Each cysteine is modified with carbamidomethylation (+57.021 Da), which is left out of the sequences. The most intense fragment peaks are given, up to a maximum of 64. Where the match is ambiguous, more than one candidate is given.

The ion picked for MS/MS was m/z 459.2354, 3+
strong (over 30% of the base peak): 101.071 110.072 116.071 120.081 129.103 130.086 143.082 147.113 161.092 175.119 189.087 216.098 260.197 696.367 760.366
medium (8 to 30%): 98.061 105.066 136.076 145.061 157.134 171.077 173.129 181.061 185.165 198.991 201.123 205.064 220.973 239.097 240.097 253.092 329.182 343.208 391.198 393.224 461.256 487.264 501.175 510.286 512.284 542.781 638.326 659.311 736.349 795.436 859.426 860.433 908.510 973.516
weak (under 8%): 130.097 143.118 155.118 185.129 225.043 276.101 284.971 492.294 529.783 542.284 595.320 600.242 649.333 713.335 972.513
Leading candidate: TSSQLVTM[Oxidation]HDLK
Probability: 99%
Mods: oxidation on M8; Elemental formula: C57H98N16O21S; Monoisotopic mass: 1374.6813 Da; Precursor mass error: +2.2 ppm; Explained intensity: 46%; Measured neutral mass: 1374.684 Da; Residues whose order the peaks leave open: T1-S2, S3-Q4, L5-V6, T7-M8, H9-D10
Peak annotations:
* 147.113 = y1
* 260.197 = y2
* 512.284 = y4
* 760.366 = y6
* 972.513 = y8
* 189.087 = b2
* 129.103 = y1-H2O
* 130.086 = y1-NH3
* 595.320 = y5-CH4SO
* 696.367 = y6-CH4SO
* 795.436 = y7-CH4SO
* 542.284 = y9-NH3++
* 171.077 = b2-H2O
* 161.092 = a2
* 329.182 = int(SQL)
* 501.175 = int(TM[Oxidation]HD)
* 101.071 = imm Q
* 110.072 = imm H

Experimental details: Species: Homo sapiens. Cleaved with trypsin. Peptides were fragmented with HCD.